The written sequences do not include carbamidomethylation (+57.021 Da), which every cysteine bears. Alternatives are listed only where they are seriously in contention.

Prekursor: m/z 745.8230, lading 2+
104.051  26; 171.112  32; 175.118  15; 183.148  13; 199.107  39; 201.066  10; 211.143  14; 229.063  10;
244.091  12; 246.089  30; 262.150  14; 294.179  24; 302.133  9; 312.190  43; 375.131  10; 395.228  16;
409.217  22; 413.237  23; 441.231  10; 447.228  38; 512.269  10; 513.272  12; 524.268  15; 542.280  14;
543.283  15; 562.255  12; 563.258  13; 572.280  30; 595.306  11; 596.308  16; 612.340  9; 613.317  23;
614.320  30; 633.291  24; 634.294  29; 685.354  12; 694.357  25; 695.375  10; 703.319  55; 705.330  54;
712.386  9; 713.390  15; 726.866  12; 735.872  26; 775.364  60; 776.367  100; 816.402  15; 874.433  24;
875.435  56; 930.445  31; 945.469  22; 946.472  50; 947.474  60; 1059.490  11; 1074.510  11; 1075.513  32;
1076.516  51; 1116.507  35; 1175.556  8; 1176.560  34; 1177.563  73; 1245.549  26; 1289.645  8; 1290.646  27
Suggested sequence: MNEGENIM[Oxidation]YFAR (confidence 0.50); MNEGENLM[Oxidation]YFAR (confidence 0.50)
Mass alone cannot separate the I and L versions.
Neutral mass: 1489.631 Da
Explained peaks (first sequence): Imm-M (104.051) | y1 (175.118) | b2-NH3 (229.063) | b2 (246.089) | b3 (375.131) | y5 (703.319) | y6 (816.402) | y7 (930.445) | y8 (1059.490) | y9 (1116.507) | y10 (1245.549)

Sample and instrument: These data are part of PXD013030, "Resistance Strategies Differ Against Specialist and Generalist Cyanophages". Sample conditions: organism: Synechococcus; treatment: cyanophage infection. Enzyme: trypsin. Note that the data were acquired on Q Exactive with HCD fragmentation.